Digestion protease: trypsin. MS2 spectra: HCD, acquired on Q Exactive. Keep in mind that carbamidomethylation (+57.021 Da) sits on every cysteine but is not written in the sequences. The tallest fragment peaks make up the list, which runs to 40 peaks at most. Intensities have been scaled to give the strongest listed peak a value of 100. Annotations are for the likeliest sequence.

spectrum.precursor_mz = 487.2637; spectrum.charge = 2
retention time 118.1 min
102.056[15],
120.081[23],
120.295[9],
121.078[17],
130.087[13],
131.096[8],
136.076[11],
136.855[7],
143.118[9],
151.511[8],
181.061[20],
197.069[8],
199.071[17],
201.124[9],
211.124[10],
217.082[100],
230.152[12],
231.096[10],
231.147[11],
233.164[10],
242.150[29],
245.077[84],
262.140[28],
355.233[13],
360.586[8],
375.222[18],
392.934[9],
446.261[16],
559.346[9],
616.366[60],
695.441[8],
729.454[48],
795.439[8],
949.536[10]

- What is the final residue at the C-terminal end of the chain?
  It is lysine (K).

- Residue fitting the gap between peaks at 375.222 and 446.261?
  The spacing of 71.039 matches alanine (A), whose residue mass is 71.037.

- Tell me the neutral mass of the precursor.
  By the relation M = (m/z − 1.00728) × 2, M is 972.513 Da.

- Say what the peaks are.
  262.140 = y2; 375.222 = y3; 446.261 = y4; 559.346 = y5; 616.366 = y6; 729.454 = y7; 245.077 = b2; 130.087 = y1-NH3; 217.082 = a2; 242.150 = int(GLA); 355.233 = int(IGLA); 102.056 = Imm-E

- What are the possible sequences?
  DEIGLALDK, probability 0.99

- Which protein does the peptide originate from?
  RuBisCO large subunit-binding protein subunit beta, chloroplastic (LOC112293635, A9RLL2), residues 361 to 369.

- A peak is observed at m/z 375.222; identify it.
  m/z 375.222 is labelled y3, which refers to the last 3 residues (LDK), charge 1+.

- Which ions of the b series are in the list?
  b2.